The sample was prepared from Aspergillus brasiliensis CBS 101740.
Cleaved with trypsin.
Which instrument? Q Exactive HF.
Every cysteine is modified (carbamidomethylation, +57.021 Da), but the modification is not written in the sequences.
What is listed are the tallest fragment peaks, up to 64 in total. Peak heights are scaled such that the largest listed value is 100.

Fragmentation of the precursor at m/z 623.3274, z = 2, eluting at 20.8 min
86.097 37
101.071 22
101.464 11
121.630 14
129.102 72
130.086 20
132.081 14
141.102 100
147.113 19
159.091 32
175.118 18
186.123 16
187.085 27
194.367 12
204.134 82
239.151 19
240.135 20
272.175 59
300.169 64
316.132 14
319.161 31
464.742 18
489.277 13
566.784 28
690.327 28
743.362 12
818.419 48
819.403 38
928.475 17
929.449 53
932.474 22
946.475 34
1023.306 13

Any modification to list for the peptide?
No, none.

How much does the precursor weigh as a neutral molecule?
Evaluating 2 × (m/z − 1.00728) gives 1244.640 Da.

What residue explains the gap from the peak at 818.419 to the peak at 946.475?
The match is glutamine (Q): gap 128.056, residue mass 128.059.

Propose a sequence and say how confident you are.
LWQKEEIDGK (confident, 99%)

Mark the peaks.
86.097 (imm. L/I), 101.071 (imm. Q), 129.102 (y1-H2O), 130.086 (y1-NH3), 147.113 (y1), 159.091 (imm. W), 186.123 (y2-H2O), 204.134 (y2), 272.175 (a2), 300.169 (b2), 319.161 (y3), 464.742 (y8-H2O 2+), 566.784 (y9 2+), 690.327 (y6), 818.419 (y7), 928.475 (y8-H2O), 929.449 (y8-NH3), 946.475 (y8)

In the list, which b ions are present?
b2.

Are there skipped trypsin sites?
1: after K4.

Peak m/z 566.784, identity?
m/z 566.784 = y9 2+; the last 9 residues (WQKEEIDGK), charge 2+.

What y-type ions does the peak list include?
y1, y2, y3, y6, y7, y8 and y9.